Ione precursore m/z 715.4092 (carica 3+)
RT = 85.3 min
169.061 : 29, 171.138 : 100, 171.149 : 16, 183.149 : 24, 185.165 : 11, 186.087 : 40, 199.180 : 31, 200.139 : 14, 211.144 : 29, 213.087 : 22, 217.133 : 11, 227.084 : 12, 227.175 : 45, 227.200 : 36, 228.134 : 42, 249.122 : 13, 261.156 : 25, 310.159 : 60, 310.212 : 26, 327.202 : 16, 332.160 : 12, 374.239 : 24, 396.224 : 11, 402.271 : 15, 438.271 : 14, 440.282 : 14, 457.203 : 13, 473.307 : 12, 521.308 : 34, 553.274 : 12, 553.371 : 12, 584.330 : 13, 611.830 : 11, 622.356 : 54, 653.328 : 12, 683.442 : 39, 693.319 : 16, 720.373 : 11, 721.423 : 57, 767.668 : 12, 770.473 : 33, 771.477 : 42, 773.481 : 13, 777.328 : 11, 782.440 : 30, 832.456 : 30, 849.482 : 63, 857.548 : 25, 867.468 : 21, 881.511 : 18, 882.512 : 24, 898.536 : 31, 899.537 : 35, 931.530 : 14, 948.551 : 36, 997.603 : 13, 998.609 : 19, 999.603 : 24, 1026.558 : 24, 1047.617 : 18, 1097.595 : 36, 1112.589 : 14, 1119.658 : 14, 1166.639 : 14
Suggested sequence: LLVNINDPFAVVQVTFLNK
Assignment confidence: 99%
Not ruled out: none close
Mods: none; Formula: C101H162N24O27; Monoisotopic mass: 2143.2041 Da; Explained intensity: 36%; Bond coverage: 13 of 18; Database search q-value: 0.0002; Precursor neutral mass: 2143.206 Da; Residues whose order the peaks leave open: V3-N4, N6-D7, P8-F9, N18-K19
Assigned peaks: 849.482 -> y7; 721.423 -> y6; 622.356 -> y5; 227.175 -> b2; 948.551 -> y8; 1097.595 -> b10; 521.308 -> y4; 199.180 -> a2; 782.440 -> b7; 832.456 -> y7-NH3; 261.156 -> y2; 1026.558 -> b9; 374.239 -> y3; 1047.617 -> y9; 327.202 -> int(LVN); 931.530 -> y8-NH3; 440.282 -> b4; 457.203 -> int(NIND); 553.371 -> b5

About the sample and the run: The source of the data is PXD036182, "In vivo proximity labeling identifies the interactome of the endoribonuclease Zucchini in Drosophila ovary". Source species: Drosophila melanogaster. Recorded for this sample: material: ovary; extract: streptavidin-enriched biotinylated peptides. Protease for the digest: trypsin. Measured on Orbitrap Eclipse (HCD).